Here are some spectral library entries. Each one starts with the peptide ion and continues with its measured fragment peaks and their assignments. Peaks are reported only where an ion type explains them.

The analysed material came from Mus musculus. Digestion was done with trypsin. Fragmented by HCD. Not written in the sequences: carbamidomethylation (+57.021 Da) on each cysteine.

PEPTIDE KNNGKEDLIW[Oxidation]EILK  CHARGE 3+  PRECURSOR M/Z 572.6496
* 101.1073 ... 9 <a_1>
* 102.0549 ... 13 <imm. E>
* 129.1022 ... 100 <y_1-H2O>
* 130.0863 ... 36 <y_1-NH3>
* 147.1128 ... 59 <y_1>
* 260.1970 ... 28 <y_2>
* 343.6971 ... 19 <y_5-H2O^2>
* 373.2811 ... 13 <y_3>
* 385.1765 ... 8 <b_7-NH3^2>
* 393.6908 ... 21 <b_7^2>
* 427.1979 ... 18 <internal-IW[Oxidation]E-H2O>
* 445.2082 ... 21 <internal-IW[Oxidation]E>
* 450.2331 ... 16 <b_8^2>
* 502.3241 ... 13 <y_4>
* 558.2917 ... 12 <internal-LIW[Oxidation]E>
* 607.8130 ... 8 <b_10^2>
* 672.3331 ... 8 <b_11^2>
* 686.3875 ... 43 <y_5-H2O>
* 704.3983 ... 36 <y_5>
* 786.3701 ... 11 <b_7>
* 817.4825 ... 24 <y_6>
* 899.4591 ... 17 <b_8>
* 930.5648 ... 9 <y_7>
* 1012.5432 ... 12 <b_9>
* 1045.5939 ... 12 <y_8>
* 1174.6390 ... 8 <y_9>
Confidence: probable, 90%

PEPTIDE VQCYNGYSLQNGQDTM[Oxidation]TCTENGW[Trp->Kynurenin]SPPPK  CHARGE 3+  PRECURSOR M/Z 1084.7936
* 101.0709 ... 5 <imm. Q>
* 133.0431 ... 6 <imm. C(cam)>
* 136.0757 ... 4 <imm. Y>
* 147.1128 ... 3 <y_1>
* 195.1129 ... 4 <internal-PP>
* 211.1077 ... 5 <b_2-NH3>
* 226.1551 ... 3 <y_2-H2O>
* 228.1344 ... 18 <b_2>
* 244.1657 ... 15 <y_2>
* 249.0905 ... 4 <internal-TM[Oxidation]>
* 296.1063 ... 4 <internal-CY-CO>
* 300.1305 ... 3 <internal-QNG>
* 323.2076 ... 2 <y_3-H2O>
* 324.1015 ... 3 <internal-CY>
* 335.1356 ... 3 <internal-YNG>
* 341.2186 ... 37 <y_3>
* 388.1652 ... 15 <b_3>
* 420.2610 ... 3 <y_4-H2O>
* 438.1446 ... 7 <internal-CYN>
* 438.2714 ... 100 <y_4>
* 495.1654 ... 3 <internal-CYNG>
* 525.3035 ... 18 <y_5>
* 551.2290 ... 3 <b_4>
* 665.2717 ... 3 <b_5>
* 705.2656 ... 4 <b_6-NH3>
* 715.3792 ... 2 <y_6>
* 722.2930 ... 4 <b_6>
* 772.4000 ... 12 <y_7>
* 857.3657 ... 3 <a_7>
* 868.3301 ... 5 <b_7-NH3>
* 885.3557 ... 6 <b_7>
* 886.4421 ... 14 <y_8>
* 972.3878 ... 3 <b_8>
* 1015.4852 ... 10 <y_9>
* 1067.4586 ... 3 <b_9-H2O>
* 1075.4479 ... 2 <y_19-H2O^2>
* 1116.5334 ... 14 <y_10>
* 1259.5405 ... 2 <y_11-NH3>
* 1276.5649 ... 13 <y_11>
* 1359.6016 ... 2 <y_12-H2O>
* 1360.5983 ... 2 <y_12-H2O M+1>
* 1377.6117 ... 16 <y_12>
* 1524.6470 ... 4 <y_13>
* 1625.6940 ... 2 <y_14>
* 1740.7241 ... 3 <y_15>
Confidence: probable, 90%

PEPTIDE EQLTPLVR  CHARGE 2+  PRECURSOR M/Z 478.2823
* 102.0549 ... 17 <a_1>
* 175.1190 ... 19 <y_1>
* 183.1492 ... 3 <internal-PL-CO>
* 187.1441 ... 7 <internal-LT-CO>
* 197.1285 ... 8 <internal-LT-H2O>
* 211.1441 ... 5 <internal-PL>
* 215.1390 ... 10 <internal-LT>
* 240.0979 ... 37 <b_2-H2O>
* 241.0819 ... 6 <b_2-NH3>
* 242.6657 ... 14 <y_4^2>
* 257.1608 ... 4 <y_2-NH3>
* 258.1085 ... 16 <b_2>
* 274.1875 ... 5 <y_2>
* 293.1897 ... 2 <y_5^2>
* 310.2123 ... 3 <internal-PLV>
* 353.1818 ... 9 <b_3-H2O>
* 371.1932 ... 2 <b_3>
* 387.2716 ... 5 <y_3>
* 404.7557 ... 4 <y_7-H2O^2>
* 454.2298 ... 8 <b_4-H2O>
* 467.2978 ... 10 <y_4-NH3>
* 484.3242 ... 100 <y_4>
* 585.3719 ... 40 <y_5>
* 680.4455 ... 5 <y_6-H2O>
* 698.4561 ... 57 <y_6>
* 809.4881 ... 6 <y_7-NH3>
Confidence: secure, 99%

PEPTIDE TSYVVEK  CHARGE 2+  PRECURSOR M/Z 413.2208
* 101.1073 ... 1 <imm. K>
* 102.0549 ... 14 <imm. E>
* 129.1022 ... 28 <y_1-H2O>
* 130.0863 ... 26 <y_1-NH3>
* 147.1128 ... 32 <y_1>
* 258.1449 ... 19 <y_2-H2O>
* 276.1555 ... 14 <y_2>
* 352.1505 ... 12 <b_3>
* 375.2240 ... 13 <y_3>
* 404.2156 ... 2 <precursor-H2O^2>
* 423.2238 ... 100 <a_4>
* 451.2189 ... 19 <b_4>
* 474.2929 ... 2 <y_4>
Confidence: probable, 90%